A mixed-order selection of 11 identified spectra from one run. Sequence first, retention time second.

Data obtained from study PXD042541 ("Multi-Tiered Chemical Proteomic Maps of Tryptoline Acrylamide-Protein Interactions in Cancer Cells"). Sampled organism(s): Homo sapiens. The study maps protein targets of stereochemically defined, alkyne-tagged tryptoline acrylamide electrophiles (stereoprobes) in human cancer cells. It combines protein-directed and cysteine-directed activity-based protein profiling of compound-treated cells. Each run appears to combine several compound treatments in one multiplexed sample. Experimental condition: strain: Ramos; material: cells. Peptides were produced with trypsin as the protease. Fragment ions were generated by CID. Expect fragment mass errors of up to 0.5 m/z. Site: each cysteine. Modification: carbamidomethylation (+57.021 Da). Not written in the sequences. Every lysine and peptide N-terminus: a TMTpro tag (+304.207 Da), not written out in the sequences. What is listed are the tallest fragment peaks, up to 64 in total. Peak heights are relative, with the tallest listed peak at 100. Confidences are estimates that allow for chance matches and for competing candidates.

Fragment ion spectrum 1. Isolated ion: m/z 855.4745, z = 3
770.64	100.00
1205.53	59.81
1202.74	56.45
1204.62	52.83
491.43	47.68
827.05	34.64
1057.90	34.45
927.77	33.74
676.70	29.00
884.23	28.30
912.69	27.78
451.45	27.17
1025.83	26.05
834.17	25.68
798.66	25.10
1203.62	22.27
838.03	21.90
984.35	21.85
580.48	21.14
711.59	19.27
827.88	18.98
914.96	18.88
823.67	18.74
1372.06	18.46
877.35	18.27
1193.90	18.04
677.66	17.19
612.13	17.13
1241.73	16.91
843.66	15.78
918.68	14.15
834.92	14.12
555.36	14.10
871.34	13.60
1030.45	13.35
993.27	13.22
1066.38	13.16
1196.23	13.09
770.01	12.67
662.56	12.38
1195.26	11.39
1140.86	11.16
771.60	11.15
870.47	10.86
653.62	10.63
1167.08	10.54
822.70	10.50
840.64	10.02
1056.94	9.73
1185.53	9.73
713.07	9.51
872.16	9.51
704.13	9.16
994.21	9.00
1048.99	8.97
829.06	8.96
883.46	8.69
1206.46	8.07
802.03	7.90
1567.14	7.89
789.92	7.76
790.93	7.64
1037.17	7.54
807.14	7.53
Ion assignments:
451.45	y1 +K
580.48	y2 +E
711.59	y3 +M
798.66	y4 +S
912.69	y5 +N
1025.83	y6 +L
1140.86	y7 +D
1241.73	y8 +T
1066.38	y13(2+)
491.43	b3(2+) +EKD
612.13	b5(2+) +QL
662.56	b6(2+) +T
713.07	b7(2+) +T
770.64	b8(2+) +D
827.05	b9(2+) +L
884.23	b10(2+) +N
927.77	b11(2+) +S
993.27	b12(2+) +M
1057.90	b13(2+) +E
704.13	b7-18(2+)
918.68	b11-18(2+)
984.35	b12-18(2+)
Assignment: EKDQLTTDLNSMEK
Probability correct: 99%
Retention time: 59.4 min

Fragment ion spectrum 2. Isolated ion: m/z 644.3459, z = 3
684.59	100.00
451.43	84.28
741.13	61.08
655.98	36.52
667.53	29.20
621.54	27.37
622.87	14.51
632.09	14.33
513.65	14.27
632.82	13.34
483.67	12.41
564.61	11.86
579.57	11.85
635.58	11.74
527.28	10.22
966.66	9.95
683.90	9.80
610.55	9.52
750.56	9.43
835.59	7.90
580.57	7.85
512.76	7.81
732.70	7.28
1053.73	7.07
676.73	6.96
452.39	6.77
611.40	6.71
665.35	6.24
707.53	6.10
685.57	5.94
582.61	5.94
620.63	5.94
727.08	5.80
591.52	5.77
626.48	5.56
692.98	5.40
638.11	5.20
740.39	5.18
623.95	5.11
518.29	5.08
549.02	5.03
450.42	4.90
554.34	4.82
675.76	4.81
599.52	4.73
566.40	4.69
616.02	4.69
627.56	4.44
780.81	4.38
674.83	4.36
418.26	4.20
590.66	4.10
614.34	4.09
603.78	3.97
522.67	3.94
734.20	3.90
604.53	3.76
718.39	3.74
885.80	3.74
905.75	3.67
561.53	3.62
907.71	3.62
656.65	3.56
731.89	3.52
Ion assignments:
451.43	y1 +K
564.61	y2 +L
621.54	y3 +G
750.56	y4 +E
483.67	y6(2+) +SQ
549.02	y7(2+) +M
707.53	b3 +CLE
835.59	b4 +Q
966.66	b5 +M
1053.73	b6 +S
527.28	b6(2+)
655.98	b8(2+) +QE
684.59	b9(2+) +G
741.13	b10(2+) +L
452.39	y1 isotope
Assignment: CLEQMSQEGLK
Probability correct: 99%
Retention time: 56.0 min

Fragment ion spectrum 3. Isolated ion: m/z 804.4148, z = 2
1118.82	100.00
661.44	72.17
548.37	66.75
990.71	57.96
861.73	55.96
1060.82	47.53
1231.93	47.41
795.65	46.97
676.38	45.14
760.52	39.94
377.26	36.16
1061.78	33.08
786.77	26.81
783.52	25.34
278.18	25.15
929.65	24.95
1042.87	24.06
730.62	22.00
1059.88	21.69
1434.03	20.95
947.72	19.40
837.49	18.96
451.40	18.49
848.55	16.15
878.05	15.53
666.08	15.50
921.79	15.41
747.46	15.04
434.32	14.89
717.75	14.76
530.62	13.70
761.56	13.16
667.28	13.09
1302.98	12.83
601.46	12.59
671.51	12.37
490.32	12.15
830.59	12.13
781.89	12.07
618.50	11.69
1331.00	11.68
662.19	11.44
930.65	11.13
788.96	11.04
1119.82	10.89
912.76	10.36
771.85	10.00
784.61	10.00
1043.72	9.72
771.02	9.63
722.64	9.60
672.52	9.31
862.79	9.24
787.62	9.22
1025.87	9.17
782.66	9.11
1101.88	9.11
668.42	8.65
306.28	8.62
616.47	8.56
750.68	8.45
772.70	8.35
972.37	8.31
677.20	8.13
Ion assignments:
306.28	y2 +MR
676.38	y6
747.46	y7 +A
530.62	b2 +QP
601.46	b3 +A
730.62	b4 +E
861.73	b5 +M
1302.98	b10
1434.03	b11 +M
795.65	precursor-18(2+)
677.20	y6 isotope
862.79	b5 isotope
Assignment: QPAEMAAELGMR
Probability correct: 95%
Retention time: 77.4 min

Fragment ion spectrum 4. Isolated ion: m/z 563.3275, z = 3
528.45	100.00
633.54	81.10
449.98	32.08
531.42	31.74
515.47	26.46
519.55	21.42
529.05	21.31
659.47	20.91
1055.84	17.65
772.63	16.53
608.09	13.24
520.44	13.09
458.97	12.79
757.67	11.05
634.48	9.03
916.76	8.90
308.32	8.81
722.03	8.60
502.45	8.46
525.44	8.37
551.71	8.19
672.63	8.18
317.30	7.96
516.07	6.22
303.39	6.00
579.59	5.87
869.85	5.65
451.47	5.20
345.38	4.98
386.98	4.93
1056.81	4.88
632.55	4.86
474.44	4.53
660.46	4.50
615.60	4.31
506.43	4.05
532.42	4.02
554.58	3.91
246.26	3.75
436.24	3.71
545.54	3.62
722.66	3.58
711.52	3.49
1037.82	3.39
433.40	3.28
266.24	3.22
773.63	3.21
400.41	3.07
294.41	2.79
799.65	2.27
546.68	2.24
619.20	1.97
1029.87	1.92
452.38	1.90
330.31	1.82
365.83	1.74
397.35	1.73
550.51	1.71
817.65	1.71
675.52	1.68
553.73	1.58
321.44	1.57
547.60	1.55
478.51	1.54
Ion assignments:
246.26	y2 +AR
345.38	y3 +V
474.44	y4 +E
531.42	y5 +G
266.24	y5(2+)
659.47	y6 +Q
772.63	y7 +L
386.98	y7(2+)
1055.84	y10 +PSV
528.45	y10(2+)
433.40	b1 +Q
633.54	b3 +SI
817.65	b5 +PS
916.76	b6 +V
458.97	b6(2+)
515.47	b7(2+) +L
579.59	b8(2+) +Q
608.09	b9(2+) +G
672.63	b10(2+) +E
722.03	b11(2+) +V
757.67	b12(2+) +A
519.55	y10-18(2+)
502.45	b2-18
615.60	b3-18
799.65	b5-18
449.98	b6-18(2+)
506.43	b7-18(2+)
532.42	y5 isotope
634.48	b3 isotope
660.46	y6 isotope
773.63	y7 isotope
1056.81	y10 isotope
Assignment: QSIPSVLQGEVAR
Probability correct: 99%
Retention time: 59.8 min

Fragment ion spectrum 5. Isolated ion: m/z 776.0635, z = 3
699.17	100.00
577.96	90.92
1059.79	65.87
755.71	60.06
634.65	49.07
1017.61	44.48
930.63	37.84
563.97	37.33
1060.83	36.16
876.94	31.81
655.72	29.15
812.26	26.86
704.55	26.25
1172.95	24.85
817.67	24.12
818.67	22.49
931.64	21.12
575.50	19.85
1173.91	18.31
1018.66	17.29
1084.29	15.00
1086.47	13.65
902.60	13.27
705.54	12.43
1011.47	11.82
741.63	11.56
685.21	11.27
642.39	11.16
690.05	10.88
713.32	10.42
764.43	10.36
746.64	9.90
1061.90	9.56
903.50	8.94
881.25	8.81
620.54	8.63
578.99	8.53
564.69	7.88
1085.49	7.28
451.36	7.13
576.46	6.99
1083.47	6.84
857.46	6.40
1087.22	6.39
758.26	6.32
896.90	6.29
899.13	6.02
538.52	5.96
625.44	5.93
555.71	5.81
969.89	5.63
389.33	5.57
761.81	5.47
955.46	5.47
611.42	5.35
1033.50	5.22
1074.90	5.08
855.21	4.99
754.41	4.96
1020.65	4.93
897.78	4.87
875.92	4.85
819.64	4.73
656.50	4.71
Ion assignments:
389.33	y3 +TLR
575.50	y4 +W
704.55	y5 +E
817.67	y6 +L
930.63	y7 +I
1059.79	y8 +E
1172.95	y9 +L
655.72	y10(2+) +H
713.32	y11(2+) +D
620.54	y15(3+)
642.39	b3 +YSS
902.60	b5 +ME
1017.61	b6 +D
577.96	b7(2+) +H
634.65	b8(2+) +L
699.17	b9(2+) +E
755.71	b10(2+) +I
812.26	b11(2+) +L
690.05	b9-18(2+)
746.64	b10-18(2+)
576.46	y4 isotope
705.54	y5 isotope
903.50	b5 isotope
931.64	y7 isotope
1018.66	b6 isotope
1060.83	y8 isotope
1173.91	y9 isotope
Assignment: YSSMEDHLEILEWTLR
Probability correct: 99%
Retention time: 123.3 min

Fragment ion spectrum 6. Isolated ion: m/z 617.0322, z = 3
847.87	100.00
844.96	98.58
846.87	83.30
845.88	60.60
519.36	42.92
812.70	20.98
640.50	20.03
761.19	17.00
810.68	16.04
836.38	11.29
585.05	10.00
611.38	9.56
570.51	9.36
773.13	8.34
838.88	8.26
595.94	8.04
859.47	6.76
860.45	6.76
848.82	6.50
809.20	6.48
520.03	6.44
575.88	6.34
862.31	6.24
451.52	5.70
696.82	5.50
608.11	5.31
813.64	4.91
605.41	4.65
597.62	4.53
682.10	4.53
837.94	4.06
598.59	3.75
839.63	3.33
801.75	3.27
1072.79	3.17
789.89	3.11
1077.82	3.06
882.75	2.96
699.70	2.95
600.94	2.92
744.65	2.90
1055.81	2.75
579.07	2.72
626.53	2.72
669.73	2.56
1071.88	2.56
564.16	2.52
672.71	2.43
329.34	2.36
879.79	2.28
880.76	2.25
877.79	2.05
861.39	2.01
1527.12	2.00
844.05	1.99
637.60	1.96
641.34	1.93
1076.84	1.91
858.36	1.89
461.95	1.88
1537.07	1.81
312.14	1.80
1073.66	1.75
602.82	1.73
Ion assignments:
329.34	y3 +GPR
570.51	y5 +IQ
812.70	y7 +LE
744.65	y10(2+) +KQD
519.36	b4(2+)
575.88	b5(2+) +L
640.50	b6(2+) +E
696.82	b7(2+) +I
761.19	b8(2+) +Q
837.94	b10(2+) +GP
611.38	precursor-18(3+)
813.64	y7 isotope
Assignment: GKQDLEIQGPR
Probability correct: 99%
Retention time: 24.7 min

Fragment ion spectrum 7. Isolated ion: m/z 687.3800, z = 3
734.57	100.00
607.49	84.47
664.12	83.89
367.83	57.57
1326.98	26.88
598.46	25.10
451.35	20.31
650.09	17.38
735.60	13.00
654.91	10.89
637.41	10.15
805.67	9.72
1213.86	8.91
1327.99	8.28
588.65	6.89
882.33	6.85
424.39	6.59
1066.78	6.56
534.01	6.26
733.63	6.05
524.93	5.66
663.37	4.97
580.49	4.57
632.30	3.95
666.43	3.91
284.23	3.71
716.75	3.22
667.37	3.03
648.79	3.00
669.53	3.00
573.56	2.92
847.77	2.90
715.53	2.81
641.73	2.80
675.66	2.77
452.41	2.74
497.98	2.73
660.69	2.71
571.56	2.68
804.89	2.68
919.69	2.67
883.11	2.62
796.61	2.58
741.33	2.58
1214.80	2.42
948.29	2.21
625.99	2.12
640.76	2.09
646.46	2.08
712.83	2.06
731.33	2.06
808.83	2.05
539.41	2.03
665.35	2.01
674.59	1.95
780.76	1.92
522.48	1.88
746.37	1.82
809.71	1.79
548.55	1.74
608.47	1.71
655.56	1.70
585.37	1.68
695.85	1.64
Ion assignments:
451.35	y1 +K
580.49	y2 +E
637.41	y3 +G
734.57	y4 +P
367.83	y4(2+)
847.77	y5 +I
424.39	y5(2+)
497.98	y6(2+) +M[Oxidation]
571.56	y7(2+) +F
646.46	b3 +LLD
919.69	b6 +DGT
1066.78	b7 +F
534.01	b7(2+)
1213.86	b8 +M[Oxidation]
607.49	b8(2+)
1326.98	b9 +I
664.12	b9(2+)
805.67	b12(2+) +PGE
524.93	b7-18(2+)
598.46	b8-18(2+)
654.91	b9-18(2+)
796.61	b12-18(2+)
452.41	y1 isotope
735.60	y4 isotope
1214.80	b8 isotope
1327.99	b9 isotope
Assignment: LLDDGTFM[Oxidation]IPGEK
Probability correct: 99%
Retention time: 110.1 min

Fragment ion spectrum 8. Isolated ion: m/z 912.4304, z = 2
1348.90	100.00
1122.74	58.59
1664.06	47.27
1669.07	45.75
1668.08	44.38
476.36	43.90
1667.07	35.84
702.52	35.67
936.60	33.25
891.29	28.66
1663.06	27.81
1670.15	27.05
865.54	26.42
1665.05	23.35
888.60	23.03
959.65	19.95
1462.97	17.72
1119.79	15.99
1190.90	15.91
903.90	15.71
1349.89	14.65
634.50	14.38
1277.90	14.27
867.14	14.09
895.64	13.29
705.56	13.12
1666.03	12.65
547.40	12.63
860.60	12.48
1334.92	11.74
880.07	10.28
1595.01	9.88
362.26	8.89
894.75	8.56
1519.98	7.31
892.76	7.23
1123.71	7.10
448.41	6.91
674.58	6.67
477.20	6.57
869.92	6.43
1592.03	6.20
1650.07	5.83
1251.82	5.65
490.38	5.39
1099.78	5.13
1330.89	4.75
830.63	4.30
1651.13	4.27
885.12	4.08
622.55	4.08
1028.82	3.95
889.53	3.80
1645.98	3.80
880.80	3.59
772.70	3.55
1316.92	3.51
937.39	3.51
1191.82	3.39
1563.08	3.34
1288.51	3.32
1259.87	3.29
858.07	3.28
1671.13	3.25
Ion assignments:
490.38	y4
547.40	y5 +G
634.50	y6 +S
705.56	y7 +A
865.54	y8 +C
936.60	y9 +A
1122.74	y10 +W
1251.82	y11 +E
1348.90	y12 +P
1462.97	y13 +N
362.26	b1 +G
476.36	b2 +N
702.52	b4 +PE
888.60	b5 +W
959.65	b6 +A
1119.79	b7 +C
1190.90	b8 +A
1277.90	b9 +S
1334.92	b10 +G
1563.08	b12 +PM
1650.07	b13 +S
1330.89	y12-18
1259.87	b9-18
1316.92	b10-18
448.41	a2
674.58	a4
860.60	a5
903.90	precursor-18(2+)
477.20	b2 isotope
889.53	b5 isotope
1123.71	y10 isotope
1191.82	b8 isotope
1349.89	y12 isotope
1651.13	b13 isotope
Assignment: GNPEWACASGPMSR
Probability correct: 99%
Retention time: 34.8 min

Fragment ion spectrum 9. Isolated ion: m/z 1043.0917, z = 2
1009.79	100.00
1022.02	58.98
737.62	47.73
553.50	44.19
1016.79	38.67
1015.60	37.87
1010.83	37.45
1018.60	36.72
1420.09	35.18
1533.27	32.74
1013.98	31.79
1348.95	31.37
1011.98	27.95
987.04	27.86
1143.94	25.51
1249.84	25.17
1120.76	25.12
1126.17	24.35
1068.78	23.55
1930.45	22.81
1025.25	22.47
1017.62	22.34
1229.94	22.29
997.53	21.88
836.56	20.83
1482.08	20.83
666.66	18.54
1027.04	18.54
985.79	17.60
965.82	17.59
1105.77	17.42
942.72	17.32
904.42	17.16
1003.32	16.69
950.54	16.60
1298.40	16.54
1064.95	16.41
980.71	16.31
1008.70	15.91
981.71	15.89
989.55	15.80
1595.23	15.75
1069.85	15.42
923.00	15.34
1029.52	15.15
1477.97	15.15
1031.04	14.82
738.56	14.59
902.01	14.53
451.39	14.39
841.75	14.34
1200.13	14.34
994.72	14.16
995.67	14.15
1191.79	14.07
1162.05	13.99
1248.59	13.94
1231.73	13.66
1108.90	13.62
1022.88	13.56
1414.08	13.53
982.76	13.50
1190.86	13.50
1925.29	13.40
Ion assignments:
553.50	y5
666.66	y6 +I
737.62	y7 +A
836.56	y8 +V
965.82	y9 +E
1064.95	y10 +V
1482.08	y13 +CQE
1595.23	y14 +L
1120.76	b7
1249.84	b8 +E
1348.95	b9 +V
1420.09	b10 +A
1533.27	b11 +I
1231.73	b8-18
738.56	y7 isotope
Assignment: SVLCQEVEVAIPLPAR
Probability correct: 99%
Retention time: 114.6 min

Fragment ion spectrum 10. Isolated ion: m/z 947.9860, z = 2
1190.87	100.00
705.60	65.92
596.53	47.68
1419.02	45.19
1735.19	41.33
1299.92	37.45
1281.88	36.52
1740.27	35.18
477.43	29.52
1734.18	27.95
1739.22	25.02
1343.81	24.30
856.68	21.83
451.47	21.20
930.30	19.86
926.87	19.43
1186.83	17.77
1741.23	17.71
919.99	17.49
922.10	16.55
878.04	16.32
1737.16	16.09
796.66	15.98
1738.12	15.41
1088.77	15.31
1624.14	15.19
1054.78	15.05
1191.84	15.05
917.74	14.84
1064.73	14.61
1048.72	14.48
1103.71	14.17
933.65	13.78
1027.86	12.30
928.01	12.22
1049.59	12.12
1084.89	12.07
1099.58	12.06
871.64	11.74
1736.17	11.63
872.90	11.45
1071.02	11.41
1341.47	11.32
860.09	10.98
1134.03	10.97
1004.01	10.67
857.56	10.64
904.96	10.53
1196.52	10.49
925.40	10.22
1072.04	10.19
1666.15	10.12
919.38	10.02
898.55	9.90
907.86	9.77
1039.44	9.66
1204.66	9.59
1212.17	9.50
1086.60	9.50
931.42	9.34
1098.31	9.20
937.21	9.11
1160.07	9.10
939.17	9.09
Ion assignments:
596.53	y5
796.66	y7 +SL
1103.71	y9 +CF
1190.87	y10 +S
1419.02	y12 +LD
477.43	b2 +GD
705.60	b4 +LD
1099.58	b7 +SCF
1186.83	b8 +S
1299.92	b9 +L
1624.14	b12 +PNI
1281.88	b9-18
939.17	precursor-18(2+)
1191.84	y10 isotope
Assignment: GDLDSCFSLPNIPR
Probability correct: 99%
Retention time: 95.5 min

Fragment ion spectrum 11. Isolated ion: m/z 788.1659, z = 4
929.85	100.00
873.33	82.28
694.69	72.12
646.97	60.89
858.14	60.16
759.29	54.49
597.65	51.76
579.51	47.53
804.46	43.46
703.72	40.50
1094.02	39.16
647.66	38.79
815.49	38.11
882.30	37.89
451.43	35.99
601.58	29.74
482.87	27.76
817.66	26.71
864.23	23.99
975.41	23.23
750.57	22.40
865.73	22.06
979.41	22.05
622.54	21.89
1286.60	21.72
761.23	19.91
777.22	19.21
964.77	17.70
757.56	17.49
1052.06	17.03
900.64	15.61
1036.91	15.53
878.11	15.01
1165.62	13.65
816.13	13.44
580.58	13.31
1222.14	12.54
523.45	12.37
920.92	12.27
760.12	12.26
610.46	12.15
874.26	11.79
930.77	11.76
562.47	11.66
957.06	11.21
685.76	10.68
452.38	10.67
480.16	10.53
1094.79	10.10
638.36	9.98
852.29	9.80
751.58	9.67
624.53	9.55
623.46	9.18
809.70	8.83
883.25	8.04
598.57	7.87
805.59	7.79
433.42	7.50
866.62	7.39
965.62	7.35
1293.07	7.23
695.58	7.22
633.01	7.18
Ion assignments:
451.43	y1 +K
579.51	y2 +Q
601.58	y7(2+)
759.29	y9(2+) +EW
815.49	y10(2+) +L
873.33	y11(2+) +D
929.85	y12(2+) +L
979.41	y13(2+) +V
1036.91	y14(2+) +D
1094.02	y15(2+) +N
523.45	b2 +FA
622.54	b3 +V
750.57	b4 +Q
865.73	b5 +D
964.77	b6 +V
703.72	b10(2+)
761.23	b11(2+) +D
817.66	b12(2+) +L
882.30	b13(2+) +E
975.41	b14(2+) +W
562.47	y2-17
864.23	y11-18(2+)
694.69	b10-18(2+) or y8(2+)
580.58	y2 isotope
623.46	b3 isotope
751.58	b4 isotope
866.62	b5 isotope
965.62	b6 isotope
Assignment: FAVQDVNDVLDLEWDQHLEQK
Probability correct: 99%
Retention time: 138.5 min